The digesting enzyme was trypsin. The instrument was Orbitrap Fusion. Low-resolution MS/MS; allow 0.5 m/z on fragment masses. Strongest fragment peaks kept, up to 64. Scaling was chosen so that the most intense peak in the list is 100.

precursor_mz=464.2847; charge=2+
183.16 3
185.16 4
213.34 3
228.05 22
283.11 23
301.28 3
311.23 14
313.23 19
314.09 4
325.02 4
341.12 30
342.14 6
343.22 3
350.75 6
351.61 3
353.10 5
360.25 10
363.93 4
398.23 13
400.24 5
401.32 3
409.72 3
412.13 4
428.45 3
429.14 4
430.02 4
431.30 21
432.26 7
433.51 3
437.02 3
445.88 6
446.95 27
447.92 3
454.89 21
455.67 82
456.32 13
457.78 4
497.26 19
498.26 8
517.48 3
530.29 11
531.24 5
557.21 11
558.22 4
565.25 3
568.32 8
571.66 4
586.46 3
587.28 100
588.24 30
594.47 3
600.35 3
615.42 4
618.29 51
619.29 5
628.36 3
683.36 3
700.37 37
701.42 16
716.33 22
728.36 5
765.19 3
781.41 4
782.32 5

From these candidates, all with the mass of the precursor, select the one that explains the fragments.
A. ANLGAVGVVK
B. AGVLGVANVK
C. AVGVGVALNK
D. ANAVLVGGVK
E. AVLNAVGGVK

AGVLGVANVK, choice B. In terms of matched b and y ions, the counts are 2 for A, 14 for B, 6 for C, 4 for D and 6 for E.

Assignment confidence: 99%
Fragment annotation: y6 (587.28) | precursor-18^2 (455.67) | y7 (700.37) | y6 13C (588.24) | b4 (341.12) | b3 (228.05) | y4 (431.30) | a4 (313.23) | b6 (497.26) | y7 13C (701.42) | b5 (398.23) | y5 (530.29) | y3 (360.25) | b7 (568.32) | b6 13C (498.26) | y4 13C (432.26) | y5 13C (531.24) | b9 (781.41) | y7-17 (683.36)